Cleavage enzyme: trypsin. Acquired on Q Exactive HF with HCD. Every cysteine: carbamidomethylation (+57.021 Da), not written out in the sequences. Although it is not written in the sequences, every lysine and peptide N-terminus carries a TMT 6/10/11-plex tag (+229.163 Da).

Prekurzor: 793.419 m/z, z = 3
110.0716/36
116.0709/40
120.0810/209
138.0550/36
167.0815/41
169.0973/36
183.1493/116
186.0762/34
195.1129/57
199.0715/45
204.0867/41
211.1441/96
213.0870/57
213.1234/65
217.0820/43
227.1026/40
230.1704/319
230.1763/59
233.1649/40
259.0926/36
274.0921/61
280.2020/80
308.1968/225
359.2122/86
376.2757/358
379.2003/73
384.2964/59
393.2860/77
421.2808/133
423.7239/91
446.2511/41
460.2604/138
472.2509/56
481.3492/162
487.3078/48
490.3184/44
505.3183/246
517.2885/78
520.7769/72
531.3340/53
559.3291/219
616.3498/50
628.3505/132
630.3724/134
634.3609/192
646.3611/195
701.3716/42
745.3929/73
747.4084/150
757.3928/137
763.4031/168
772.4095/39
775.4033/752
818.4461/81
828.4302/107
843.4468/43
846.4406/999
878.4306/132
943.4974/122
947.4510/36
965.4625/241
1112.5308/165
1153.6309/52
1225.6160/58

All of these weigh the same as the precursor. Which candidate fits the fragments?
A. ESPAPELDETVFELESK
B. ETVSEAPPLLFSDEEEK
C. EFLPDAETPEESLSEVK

B: ETVSEAPPLLFSDEEEK.

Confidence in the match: 0.99
Explained peaks:
120.0810,Imm-F
169.0973,int AP
183.1493,int PL-CO
195.1129,int PP
199.0715,int SE-H2O
211.1441,int PL
217.0820,int SE
230.1704,cleaved tag
259.0926,int EE
308.1968,int PPL
359.2122,b(1)
376.2757,y(1)
421.2808,int PPLL
460.2604,b(2)
487.3078,y(2)-H2O
505.3183,y(2)
531.3340,a(3)
559.3291,b(3)
616.3498,y(3)-H2O
628.3505,b(4)-H2O
634.3609,y(3)
646.3611,b(4)
745.3929,y(4)-H2O
747.4084,a(5)
757.3928,b(5)-H2O
763.4031,y(4)
775.4033,b(5)
818.4461,a(6)
828.4302,b(6)-H2O
846.4406,b(6)
878.4306,y(5)
943.4974,b(7)
947.4510,y(6)-H2O
965.4625,y(6)
1112.5308,y(7)
1153.6309,b(9)
1225.6160,y(8)